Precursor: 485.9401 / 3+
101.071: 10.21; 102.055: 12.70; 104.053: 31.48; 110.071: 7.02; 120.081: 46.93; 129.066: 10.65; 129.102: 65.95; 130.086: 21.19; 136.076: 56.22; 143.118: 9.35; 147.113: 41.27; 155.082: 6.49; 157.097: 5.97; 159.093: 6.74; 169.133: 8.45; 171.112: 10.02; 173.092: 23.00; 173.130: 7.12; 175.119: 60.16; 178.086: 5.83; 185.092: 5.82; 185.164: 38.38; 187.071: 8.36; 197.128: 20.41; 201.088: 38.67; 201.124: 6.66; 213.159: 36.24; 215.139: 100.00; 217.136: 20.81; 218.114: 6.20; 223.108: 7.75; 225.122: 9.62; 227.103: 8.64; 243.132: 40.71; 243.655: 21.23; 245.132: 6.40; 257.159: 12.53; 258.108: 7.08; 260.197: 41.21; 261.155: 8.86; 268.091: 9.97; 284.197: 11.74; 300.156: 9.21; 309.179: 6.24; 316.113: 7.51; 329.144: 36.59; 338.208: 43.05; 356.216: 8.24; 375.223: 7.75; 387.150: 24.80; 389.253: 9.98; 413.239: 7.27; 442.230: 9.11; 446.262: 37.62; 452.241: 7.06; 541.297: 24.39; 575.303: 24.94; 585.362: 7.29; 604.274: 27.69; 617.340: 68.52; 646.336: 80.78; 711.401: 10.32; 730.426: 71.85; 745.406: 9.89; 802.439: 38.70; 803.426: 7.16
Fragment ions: 147.113 = y1, 260.197 = y2, 375.223 = y3, 446.262 = y4, 575.303 = y5, 646.336 = y6, 745.406 = y7, 213.159 = b2, 284.197 = b3, 413.239 = b4, 541.297 = b5, 711.401 = b7, 129.102 = y1-H2O, 130.086 = y1-NH3, 185.164 = a2, 300.156 = internal VAE, 316.113 = internal EAD, 329.144 = internal AEQ, 387.150 = internal AEAD, 442.230 = internal AEQL, 101.071 = imm(Q), 102.055 = imm(E)
ID: IVAEQLGVAEADIK [near certain]
Modifications: none | Formula: C64H110N16O22 | Theoretical neutral mass: 1454.7981 Da | Explained intensity: 38% | Bonds covered: 11 of 13 | Observed mass: 1454.798 Da

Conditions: The proteins underwent trypsin digestion. Instrument: Q Exactive HF; fragmentation: HCD.